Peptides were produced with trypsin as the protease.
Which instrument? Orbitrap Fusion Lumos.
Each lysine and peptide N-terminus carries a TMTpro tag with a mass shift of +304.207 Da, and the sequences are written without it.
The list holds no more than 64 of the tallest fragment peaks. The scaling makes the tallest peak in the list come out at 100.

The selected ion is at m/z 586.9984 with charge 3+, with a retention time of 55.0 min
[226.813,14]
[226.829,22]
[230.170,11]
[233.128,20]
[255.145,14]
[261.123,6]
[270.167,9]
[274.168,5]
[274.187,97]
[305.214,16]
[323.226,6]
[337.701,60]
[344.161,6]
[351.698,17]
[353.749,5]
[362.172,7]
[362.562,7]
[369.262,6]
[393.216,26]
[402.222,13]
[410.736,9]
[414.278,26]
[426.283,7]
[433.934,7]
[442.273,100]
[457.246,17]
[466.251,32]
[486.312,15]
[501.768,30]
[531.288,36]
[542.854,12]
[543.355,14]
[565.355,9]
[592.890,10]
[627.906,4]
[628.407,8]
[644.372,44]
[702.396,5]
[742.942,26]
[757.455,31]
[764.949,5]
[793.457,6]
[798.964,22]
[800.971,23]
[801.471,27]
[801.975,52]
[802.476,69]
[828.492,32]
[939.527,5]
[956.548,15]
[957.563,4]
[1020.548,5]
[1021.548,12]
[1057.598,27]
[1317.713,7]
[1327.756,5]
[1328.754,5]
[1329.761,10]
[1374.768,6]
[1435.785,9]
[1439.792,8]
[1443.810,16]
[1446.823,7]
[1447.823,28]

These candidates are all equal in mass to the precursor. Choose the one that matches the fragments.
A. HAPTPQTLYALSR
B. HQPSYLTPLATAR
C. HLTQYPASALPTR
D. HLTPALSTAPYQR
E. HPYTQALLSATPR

Option: E; peptide: HPYTQALLSATPR.

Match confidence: 99%
Annotated peaks: int PY-CO at 233.128, y2-NH3 at 255.145, int PY at 261.123, b2++ at 270.167, cleaved tag at 305.214, int PYT-H2O at 344.161, b3++ at 351.698, int PYT at 362.172, b4-H2O++ at 393.216, b4++ at 402.222, a1 at 414.278, b1 at 442.273, b5-H2O++ at 457.246, b5++ at 466.251, b6++ at 501.768, y5 at 531.288, y6 at 644.372, y7 at 757.455, y8 at 828.492, y9-NH3 at 939.527, y9 at 956.548, y10 at 1057.598, y12 at 1317.713